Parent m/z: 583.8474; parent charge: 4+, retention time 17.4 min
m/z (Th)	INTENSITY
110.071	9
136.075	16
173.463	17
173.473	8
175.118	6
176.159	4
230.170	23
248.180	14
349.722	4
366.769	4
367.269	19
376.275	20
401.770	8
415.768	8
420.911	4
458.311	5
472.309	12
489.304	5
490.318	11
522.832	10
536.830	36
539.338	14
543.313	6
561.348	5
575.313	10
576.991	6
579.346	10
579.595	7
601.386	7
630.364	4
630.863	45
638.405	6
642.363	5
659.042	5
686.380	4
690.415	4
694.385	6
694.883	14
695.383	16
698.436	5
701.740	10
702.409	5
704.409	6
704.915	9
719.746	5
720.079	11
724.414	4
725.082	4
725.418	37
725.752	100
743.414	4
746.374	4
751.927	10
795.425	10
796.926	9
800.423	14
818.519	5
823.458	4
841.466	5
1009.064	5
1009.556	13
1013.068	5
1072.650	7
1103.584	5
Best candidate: (tmt)-K(tmt)GWLEPGEEDK(tmt)K(tmt) (confidence 0.99)
Chemical formula: C95[13C]16H178N20[15N]4O29
Calculated mass: 2331.3610 Da
Share of listed intensity explained: 34%
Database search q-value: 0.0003
Residues the ladder does not order: K1-W3, P6-E8, E9-D10
Labelled peaks: 630.86 (y7 2+) | 536.83 (b5 2+) | 230.17 (cleaved tag) | 376.28 (y1) | 367.27 (y2 2+) | 695.38 (y8 2+) | 800.42 (b10 2+) | 472.31 (b4 2+) | 751.93 (y9 2+) | 579.35 (prec-H2O 4+) | 415.77 (b3 2+) | 1072.65 (b5) | 579.60 (prec-NH3 4+) | 489.30 (y4 2+) | 420.91 (y7 3+) | 686.38 (y8-H2O 2+) | 743.41 (y9-NH3 2+)

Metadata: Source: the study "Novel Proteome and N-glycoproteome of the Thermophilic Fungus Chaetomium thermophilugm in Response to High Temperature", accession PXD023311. Sample source (organism): Thermochaetoides thermophila. Conditions of this sample: strain: CGMCC 3.17990; material: mycelium; medium: CCM medium; time: 3 days growth; temperature: 30, 50 and 55 °C mixed in one TMT set; fraction: 1. The peptides result from digestion with trypsin. Mass spectrometer Q Exactive Plus, fragmentation HCD.